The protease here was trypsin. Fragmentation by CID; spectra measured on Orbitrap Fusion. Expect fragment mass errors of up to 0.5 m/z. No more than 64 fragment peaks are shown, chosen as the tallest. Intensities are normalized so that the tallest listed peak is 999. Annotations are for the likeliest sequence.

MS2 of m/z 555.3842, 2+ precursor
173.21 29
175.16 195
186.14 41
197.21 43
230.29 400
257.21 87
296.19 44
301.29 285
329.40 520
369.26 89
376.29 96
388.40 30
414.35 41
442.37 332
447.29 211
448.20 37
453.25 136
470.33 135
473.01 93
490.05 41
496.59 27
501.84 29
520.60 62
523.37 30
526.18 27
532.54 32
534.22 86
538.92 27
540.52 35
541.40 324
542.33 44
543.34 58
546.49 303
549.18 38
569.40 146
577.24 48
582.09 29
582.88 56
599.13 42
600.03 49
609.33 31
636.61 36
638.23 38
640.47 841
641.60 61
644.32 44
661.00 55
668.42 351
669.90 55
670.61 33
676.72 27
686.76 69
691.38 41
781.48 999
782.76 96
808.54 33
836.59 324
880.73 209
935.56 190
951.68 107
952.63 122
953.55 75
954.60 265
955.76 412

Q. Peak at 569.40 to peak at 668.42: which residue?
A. A difference of 99.02 is observed; it matches valine (V), residue mass 99.07.

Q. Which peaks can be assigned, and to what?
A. y1 (175.16) | y4 (470.33) | y5 (569.40) | y6 (668.42) | y7 (781.48) | b1 (329.40) | b2 (442.37) | b3 (541.40) | b4 (640.47) | b6 (836.59) | b7 (935.56) | y2-NH3 (257.21) | y4-NH3 (453.25) | b3-H2O (523.37) | a1 (301.29) | a2 (414.35) | prec-H2O^2 (546.49) | b3 iso1 (542.33) | b4 iso1 (641.60)

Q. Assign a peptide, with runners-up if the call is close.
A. (tmt)-VIVVPVVR
Estimated confidence: 99%

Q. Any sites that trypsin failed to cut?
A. Zero missed sites.